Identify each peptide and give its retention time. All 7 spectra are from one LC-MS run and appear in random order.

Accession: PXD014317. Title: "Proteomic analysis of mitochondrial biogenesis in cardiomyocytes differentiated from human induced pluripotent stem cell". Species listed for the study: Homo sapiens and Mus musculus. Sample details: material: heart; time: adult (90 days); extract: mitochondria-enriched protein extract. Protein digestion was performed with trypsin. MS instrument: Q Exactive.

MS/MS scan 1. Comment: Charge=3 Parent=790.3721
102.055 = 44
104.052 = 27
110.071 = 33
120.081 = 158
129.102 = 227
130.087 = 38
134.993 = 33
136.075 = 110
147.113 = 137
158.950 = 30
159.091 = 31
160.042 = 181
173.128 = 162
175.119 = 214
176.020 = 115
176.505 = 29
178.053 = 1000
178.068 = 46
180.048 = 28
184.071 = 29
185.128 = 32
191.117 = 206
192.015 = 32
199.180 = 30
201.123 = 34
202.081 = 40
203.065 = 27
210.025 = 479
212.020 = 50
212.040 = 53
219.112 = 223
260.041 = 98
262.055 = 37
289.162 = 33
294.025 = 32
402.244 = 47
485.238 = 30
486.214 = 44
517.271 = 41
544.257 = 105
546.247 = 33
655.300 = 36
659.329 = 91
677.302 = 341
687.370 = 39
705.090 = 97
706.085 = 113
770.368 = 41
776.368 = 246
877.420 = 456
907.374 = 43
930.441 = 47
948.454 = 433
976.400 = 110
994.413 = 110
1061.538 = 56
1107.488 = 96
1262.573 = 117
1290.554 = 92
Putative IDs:
* KYQNEEDSLGGSLATVC[Carbamidomethyl]DINR	99%
Marked peaks: y7+ = 877.420, y8+ = 948.454, y5+ = 677.302, y6+ = 776.368, y1+ = 175.119, b8+ = 994.413, b8-H2O+ = 976.400, imm Y = 136.075, b9+ = 1107.488, b12-H2O+ = 1290.554, y9+ = 1061.538, y3+ = 402.244, y8-H2O+ = 930.441, imm E = 102.055, b7+ = 907.374, y4+ = 517.271, internal-GGS = 202.081, y2+ = 289.162, internal-GGS-H2O = 184.071
RT: 128.1 min

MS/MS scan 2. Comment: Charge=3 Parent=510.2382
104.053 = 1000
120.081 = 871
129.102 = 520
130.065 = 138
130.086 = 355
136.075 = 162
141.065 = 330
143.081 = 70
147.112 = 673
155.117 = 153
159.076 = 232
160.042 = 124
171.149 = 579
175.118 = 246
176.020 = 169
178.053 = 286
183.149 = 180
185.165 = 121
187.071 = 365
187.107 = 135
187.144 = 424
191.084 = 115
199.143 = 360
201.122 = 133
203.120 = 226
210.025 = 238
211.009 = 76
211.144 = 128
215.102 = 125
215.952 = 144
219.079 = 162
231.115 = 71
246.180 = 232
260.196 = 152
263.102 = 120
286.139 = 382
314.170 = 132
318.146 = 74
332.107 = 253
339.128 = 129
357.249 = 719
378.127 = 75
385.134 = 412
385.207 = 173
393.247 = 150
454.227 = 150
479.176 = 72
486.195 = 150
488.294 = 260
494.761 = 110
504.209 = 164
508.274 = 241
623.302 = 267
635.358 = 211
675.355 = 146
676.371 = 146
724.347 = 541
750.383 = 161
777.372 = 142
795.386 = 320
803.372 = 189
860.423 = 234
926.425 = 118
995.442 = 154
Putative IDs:
* ADVVMSMATDDFVK	99%
Marked peaks: imm M = 104.053, imm F = 120.081, y1+ = 147.112, y6+ = 724.347, y1-H2O+ = 129.102, b3+ = 286.139, b2+ = 187.071, y1-NH3+ = 130.086, y7+ = 795.386, y5+ = 623.302, internal-TDD = 332.107, y4+ = 508.274, a2+ = 159.076, y2+ = 246.180, b4+ = 385.207, y9-H2O+ = 995.442, y3+ = 393.247, y7-H2O+ = 777.372, internal-DVV = 314.170, y8+ = 926.425, internal-DDF = 378.127, internal-VMS = 318.146, internal-TDDF = 479.176
RT: 165.5 min

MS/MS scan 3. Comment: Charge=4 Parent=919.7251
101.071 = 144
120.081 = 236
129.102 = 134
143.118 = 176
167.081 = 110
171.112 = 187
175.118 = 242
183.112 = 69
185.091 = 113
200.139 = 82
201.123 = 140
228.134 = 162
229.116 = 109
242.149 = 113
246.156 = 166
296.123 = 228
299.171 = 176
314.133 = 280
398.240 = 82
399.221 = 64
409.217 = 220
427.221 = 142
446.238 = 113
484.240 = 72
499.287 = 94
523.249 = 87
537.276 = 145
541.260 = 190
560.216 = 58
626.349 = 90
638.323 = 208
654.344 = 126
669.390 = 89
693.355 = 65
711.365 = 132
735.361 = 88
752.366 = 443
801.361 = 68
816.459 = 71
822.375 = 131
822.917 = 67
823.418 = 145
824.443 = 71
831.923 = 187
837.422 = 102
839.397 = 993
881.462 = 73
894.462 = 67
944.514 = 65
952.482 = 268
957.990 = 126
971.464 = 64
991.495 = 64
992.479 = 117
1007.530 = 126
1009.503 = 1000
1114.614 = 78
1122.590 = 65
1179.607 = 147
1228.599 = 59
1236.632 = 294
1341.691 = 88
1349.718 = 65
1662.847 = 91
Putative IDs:
* VEDDTLQGLKELGAFGLQVPSELGGLGLSNTQYAR	99%
Marked peaks: y9+ = 1009.503, y7+ = 839.397, y6+ = 752.366, y12+ = 1236.632, internal-PSE = 314.133, y8+ = 952.482, y1+ = 175.118, imm F = 120.081, internal-PSE-H2O = 296.123, y3+ = 409.217, y5+ = 638.323, internal-PSELGG = 541.260, internal-GL = 171.112, y16++ = 831.923, internal-LQG = 299.171, internal-GL-CO = 143.118, y2+ = 246.156, internal-QV = 228.134, y11+ = 1179.607, y16-NH3++ = 823.418, y4+ = 537.276, imm Q = 101.071, internal-PSEL = 427.221, a2+ = 201.123, y7-NH3+ = 822.375, b18++ = 957.990, b19++ = 1007.530, y9-NH3+ = 992.479, internal-LQ = 242.149, internal-PS = 185.091, internal-FGLQ = 446.238, internal-PS-H2O = 167.081, b2+ = 229.116, b16++ = 837.422, y16+ = 1662.847, b12+ = 1341.691, internal-GLQV = 398.240, internal-QV-CO = 200.139, y17++ = 881.462, internal-PSELG = 484.240, b7+ = 801.361, y16-H2O++ = 822.917, y13+ = 1349.718, y10+ = 1122.590, b9+ = 971.464, y9-H2O+ = 991.495, b11+ = 1228.599, b5+ = 560.216
RT: 186.2 min

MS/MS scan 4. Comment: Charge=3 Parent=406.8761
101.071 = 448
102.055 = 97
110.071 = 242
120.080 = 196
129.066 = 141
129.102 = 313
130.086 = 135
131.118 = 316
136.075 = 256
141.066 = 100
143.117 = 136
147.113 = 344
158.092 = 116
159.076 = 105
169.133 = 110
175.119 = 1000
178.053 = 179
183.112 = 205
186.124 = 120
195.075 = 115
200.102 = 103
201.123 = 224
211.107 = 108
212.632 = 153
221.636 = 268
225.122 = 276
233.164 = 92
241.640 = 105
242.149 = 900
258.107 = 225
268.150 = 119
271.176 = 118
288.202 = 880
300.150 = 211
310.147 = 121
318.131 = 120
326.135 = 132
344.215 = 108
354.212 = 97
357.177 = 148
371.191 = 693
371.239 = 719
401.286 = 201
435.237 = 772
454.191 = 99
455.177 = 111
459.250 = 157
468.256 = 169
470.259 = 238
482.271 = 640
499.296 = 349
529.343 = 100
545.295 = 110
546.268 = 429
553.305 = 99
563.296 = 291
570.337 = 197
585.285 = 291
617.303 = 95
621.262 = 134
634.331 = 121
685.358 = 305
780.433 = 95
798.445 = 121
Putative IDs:
* IQEVDAQM[Oxidation]LR	99%
Marked peaks: y1+ = 175.119, b2+ = 242.149, y2+ = 288.202, y3+ = 435.237, y3-CH4SO+ = 371.239, b3+ = 371.191, imm Q = 101.071, y4-NH3+ = 546.268, y4-CH4SO+ = 499.296, y6-CH4SO+ = 685.358, b5+ = 585.285, y4+ = 563.296, b2-NH3+ = 225.122, b4+ = 470.259, y5-CH4SO+ = 570.337, internal-QEV = 357.177, y5+ = 634.331, y2-NH3+ = 271.176, y1-NH3+ = 158.092, imm E = 102.055, y5-NH3+ = 617.303
RT: 77.1 min

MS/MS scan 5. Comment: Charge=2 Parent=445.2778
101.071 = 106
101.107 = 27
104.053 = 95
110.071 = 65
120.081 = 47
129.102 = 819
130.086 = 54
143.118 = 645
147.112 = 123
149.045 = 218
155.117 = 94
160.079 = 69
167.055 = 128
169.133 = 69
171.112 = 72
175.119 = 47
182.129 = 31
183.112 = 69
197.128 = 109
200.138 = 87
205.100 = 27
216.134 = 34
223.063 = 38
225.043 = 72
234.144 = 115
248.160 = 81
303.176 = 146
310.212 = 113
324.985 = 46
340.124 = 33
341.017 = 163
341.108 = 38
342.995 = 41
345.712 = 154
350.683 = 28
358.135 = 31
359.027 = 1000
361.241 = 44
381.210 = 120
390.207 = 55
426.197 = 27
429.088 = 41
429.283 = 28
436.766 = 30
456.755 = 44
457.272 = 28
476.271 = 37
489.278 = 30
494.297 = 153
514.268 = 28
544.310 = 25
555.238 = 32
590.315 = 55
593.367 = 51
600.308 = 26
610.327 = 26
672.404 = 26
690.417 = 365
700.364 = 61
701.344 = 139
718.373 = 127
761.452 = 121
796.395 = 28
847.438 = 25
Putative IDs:
* KAPVLFSK	99%
Marked peaks: y1-H2O+ = 129.102, y6+ = 690.417, y6++ = 345.712, y4+ = 494.297, y1+ = 147.112, y7+ = 761.452, y3+ = 381.210, y2+ = 234.144, internal-PVL = 310.212, b2+ = 200.138, b2-NH3+ = 183.112, y1-NH3+ = 130.086, y5+ = 593.367, imm F = 120.081, y2-H2O+ = 216.134, b2-H2O+ = 182.129, prec-NH3++ = 436.766, a1+ = 101.107, y6-H2O+ = 672.404, internal-PVLFS = 544.310
RT: 53.6 min

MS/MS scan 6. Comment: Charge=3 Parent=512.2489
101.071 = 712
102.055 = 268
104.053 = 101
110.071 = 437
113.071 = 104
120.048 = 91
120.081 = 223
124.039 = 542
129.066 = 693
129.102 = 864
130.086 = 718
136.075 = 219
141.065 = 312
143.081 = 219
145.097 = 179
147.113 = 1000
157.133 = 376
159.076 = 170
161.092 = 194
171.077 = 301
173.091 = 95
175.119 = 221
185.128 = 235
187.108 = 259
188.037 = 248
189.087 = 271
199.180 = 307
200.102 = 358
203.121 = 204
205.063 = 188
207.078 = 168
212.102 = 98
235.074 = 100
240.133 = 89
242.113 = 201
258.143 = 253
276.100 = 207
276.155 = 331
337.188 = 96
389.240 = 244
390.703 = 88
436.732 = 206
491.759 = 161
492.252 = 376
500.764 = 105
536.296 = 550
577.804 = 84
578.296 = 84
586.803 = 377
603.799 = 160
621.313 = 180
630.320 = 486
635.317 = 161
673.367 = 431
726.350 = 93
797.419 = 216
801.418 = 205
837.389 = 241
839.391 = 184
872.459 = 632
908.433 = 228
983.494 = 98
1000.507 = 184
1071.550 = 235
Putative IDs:
* AGM[Oxidation]STAQAQHFLEK	99%
Marked peaks: y1+ = 147.113, y1-H2O+ = 129.102, y1-NH3+ = 130.086, a2+ = 101.071, b2+ = 129.066, y7+ = 872.459, y11++ = 630.320, imm H = 110.071, y5+ = 673.367, y10++ = 586.803, y8-NH3++ = 492.252, internal-AQ = 200.102, y2+ = 276.155, internal-ST-H2O = 171.077, internal-ST = 189.087, imm E = 102.055, y2-H2O+ = 258.143, y3+ = 389.240, y9+ = 1071.550, imm F = 120.081, b3+ = 276.100, y7++ = 436.732, y6+ = 801.418, internal-ST-CO = 161.092, internal-GM[Oxidation] = 205.063, y8+ = 1000.507, y11-H2O++ = 621.313, internal-TA-CO = 145.097, internal-M[Oxidation]S-CO = 207.078, y8-H2O++ = 491.759, y8++ = 500.764, imm M = 104.053, internal-M[Oxidation]S = 235.074, y8-NH3+ = 983.494, b3-CH4SO+ = 212.102, y5++ = 337.188, internal-TA = 173.091, y10-H2O++ = 577.804, y10-NH3++ = 578.296
RT: 64.5 min

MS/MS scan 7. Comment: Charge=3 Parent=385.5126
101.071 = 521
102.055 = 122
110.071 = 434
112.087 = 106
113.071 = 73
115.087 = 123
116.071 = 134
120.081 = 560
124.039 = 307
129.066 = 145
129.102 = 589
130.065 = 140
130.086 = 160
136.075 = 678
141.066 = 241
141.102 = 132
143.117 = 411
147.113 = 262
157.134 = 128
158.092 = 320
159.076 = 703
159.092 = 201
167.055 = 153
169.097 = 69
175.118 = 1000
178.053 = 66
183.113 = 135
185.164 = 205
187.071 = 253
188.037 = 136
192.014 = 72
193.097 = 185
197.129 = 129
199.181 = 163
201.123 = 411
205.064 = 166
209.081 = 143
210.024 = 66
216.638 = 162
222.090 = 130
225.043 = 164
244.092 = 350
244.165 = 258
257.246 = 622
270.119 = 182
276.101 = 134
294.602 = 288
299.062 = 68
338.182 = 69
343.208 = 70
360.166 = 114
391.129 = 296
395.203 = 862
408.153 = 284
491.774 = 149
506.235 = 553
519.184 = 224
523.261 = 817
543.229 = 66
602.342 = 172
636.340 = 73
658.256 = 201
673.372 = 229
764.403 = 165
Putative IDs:
* DAGM[Oxidation]QLQGYR	99%
Marked peaks: y1+ = 175.118, y3+ = 395.203, y4+ = 523.261, a2+ = 159.076, imm Y = 136.075, y4-NH3+ = 506.235, imm Q = 101.071, b3+ = 244.092, y1-NH3+ = 158.092, b4+ = 391.129, b2+ = 187.071, b5+ = 519.184, y6+ = 764.403, internal-AGM[Oxidation] = 276.101, imm R-NH3 = 112.087, y5+ = 636.340, y2+ = 338.182
RT: 66.6 min